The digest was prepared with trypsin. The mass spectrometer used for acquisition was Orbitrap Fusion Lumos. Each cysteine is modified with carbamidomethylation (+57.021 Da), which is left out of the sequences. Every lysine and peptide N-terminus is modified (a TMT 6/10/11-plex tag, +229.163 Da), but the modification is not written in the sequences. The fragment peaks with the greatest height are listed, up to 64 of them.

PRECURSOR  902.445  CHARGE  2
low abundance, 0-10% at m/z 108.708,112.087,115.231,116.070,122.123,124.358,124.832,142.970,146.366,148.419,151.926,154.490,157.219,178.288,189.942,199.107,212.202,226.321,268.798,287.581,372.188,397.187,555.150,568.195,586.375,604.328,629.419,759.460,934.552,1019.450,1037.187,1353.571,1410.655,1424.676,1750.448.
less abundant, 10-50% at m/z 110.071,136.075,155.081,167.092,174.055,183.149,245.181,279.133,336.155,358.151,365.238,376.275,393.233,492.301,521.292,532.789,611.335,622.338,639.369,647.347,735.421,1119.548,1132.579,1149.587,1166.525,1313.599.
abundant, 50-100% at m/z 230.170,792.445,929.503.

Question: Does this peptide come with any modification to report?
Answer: The answer is no.

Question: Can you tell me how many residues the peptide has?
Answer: The peptide has 15 residues.

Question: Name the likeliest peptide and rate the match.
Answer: FGSTLGHYGVGYGPY - confident, 99%

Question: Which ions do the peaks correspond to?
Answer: {"110.071": "immonium H", "136.075": "immonium Y", "230.170": "cleaved tag", "279.133": "y2", "336.155": "y3", "358.151": "int GHY", "521.292": "b3", "604.328": "b4-H2O", "622.338": "b4", "735.421": "b5", "792.445": "b6", "929.503": "b7", "1149.587": "b9"}

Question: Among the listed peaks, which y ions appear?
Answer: y2 and y3.

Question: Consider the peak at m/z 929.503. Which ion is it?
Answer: The signal at m/z 929.503 corresponds to b7, namely the first 7 residues (FGSTLGH), charge 1+.

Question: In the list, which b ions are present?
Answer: b3, b4, b5, b6, b7 and b9.